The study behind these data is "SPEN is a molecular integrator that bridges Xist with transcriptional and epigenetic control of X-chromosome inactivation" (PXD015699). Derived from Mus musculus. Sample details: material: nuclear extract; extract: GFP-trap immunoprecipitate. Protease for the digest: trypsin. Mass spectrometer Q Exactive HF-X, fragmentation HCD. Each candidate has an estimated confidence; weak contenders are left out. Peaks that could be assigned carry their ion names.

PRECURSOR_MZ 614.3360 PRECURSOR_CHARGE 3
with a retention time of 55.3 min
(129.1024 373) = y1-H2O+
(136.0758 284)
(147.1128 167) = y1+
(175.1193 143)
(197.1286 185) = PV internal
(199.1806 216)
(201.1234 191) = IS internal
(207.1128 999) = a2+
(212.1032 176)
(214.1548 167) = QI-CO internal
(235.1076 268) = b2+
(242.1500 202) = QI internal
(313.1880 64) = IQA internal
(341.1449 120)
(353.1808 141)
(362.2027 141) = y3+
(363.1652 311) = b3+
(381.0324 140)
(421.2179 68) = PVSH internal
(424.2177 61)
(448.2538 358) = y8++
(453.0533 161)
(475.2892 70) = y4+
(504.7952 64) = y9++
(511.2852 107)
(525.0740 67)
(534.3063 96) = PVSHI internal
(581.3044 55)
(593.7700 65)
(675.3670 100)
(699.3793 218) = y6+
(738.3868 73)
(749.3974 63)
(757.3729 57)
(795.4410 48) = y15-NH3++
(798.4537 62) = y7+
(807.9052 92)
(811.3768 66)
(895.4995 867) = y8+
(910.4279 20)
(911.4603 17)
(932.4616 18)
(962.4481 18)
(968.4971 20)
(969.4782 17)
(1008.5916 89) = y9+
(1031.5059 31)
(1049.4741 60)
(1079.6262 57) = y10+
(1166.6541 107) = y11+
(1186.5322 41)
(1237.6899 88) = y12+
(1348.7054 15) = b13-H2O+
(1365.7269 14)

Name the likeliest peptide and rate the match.
SFQIQASALPVSHISQK
Confidence: confident

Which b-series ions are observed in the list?
b2 and b3.

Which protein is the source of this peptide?
Intermembrane lipid transfer protein VPS13A (Vps13a, Q5H8C4), residues 805 to 821.

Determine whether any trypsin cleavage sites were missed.
Zero.

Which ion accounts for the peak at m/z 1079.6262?
Assignment for m/z 1079.6262: y10+, i.e. the last 10 residues (ALPVSHISQK), charge 1+.